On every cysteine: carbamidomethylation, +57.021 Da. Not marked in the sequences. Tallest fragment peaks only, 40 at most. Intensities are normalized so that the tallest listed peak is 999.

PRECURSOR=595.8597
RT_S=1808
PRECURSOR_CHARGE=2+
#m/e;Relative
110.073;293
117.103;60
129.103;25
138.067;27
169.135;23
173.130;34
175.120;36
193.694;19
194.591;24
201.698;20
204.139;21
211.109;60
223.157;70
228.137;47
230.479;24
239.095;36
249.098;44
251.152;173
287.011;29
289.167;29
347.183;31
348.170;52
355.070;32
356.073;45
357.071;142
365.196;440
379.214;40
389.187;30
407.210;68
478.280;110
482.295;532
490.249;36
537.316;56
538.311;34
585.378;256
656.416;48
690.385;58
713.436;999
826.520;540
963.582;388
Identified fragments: {"175.120": "y1", "585.378": "y5", "656.416": "y6", "713.436": "y7", "826.520": "y8", "963.582": "y9", "482.295": "y9++", "228.137": "b2", "365.196": "b3", "478.280": "b4", "537.316": "y10-H2O++", "211.109": "b2-NH3", "347.183": "b3-H2O", "348.170": "b3-NH3", "223.157": "internal HL-CO", "251.152": "internal HL", "379.214": "internal QHL", "110.073": "imm H"}
Sequence: VQHLGAPVTLR [almost certain]
Elemental formula: C53H91N17O14; Calculated mass: 1189.6931 Da; Explained intensity: 83%; Bonds covered: 6 of 10; Protein match: Kinesin-like protein KIF12 (KIF12, Q96FN5)

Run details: Species sampled: Homo sapiens. Digestion: trypsin. The method of fragmentation was HCD.